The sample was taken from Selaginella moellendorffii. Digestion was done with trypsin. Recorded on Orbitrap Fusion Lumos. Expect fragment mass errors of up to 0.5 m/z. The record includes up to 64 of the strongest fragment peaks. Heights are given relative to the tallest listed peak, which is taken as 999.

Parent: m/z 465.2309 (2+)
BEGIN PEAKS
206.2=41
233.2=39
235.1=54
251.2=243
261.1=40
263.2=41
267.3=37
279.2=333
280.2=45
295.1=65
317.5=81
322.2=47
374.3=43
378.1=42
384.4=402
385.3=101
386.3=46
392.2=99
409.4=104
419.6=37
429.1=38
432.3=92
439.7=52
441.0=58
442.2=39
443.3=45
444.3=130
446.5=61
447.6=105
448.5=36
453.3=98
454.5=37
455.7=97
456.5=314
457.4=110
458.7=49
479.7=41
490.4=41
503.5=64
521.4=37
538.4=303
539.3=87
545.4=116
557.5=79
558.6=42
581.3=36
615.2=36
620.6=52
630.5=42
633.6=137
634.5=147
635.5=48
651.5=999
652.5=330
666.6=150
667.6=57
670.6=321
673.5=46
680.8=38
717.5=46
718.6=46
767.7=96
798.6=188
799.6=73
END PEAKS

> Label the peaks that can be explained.
251.2: a2+
279.2: b2+
317.5: y5-H2O++
322.2: y2+
374.3: b3-H2O+
392.2: b3+ or y3-NH3+
409.4: y3+
456.5: precursor-H2O++
538.4: y4+
539.3: y4+ isotope
634.5: y5-NH3+
635.5: y5-NH3+ isotope
651.5: y5+
652.5: y5+ isotope
798.6: y6+
799.6: y6+ isotope

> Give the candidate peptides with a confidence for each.
MFIESFR
Confidence: very high, 98%
Next best: none

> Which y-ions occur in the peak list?
y2, y3, y4, y5 and y6.

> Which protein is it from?
inositol-3-phosphate synthase (SELMODRAFT_171862, D8RJ18), residues 1 to 7; the same sequence is also encoded elsewhere (other genes: 1).

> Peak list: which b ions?
b2.

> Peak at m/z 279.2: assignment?
The peak at m/z 279.2 is assigned to b2+, which represents the first 2 residues (MF), charge 1+.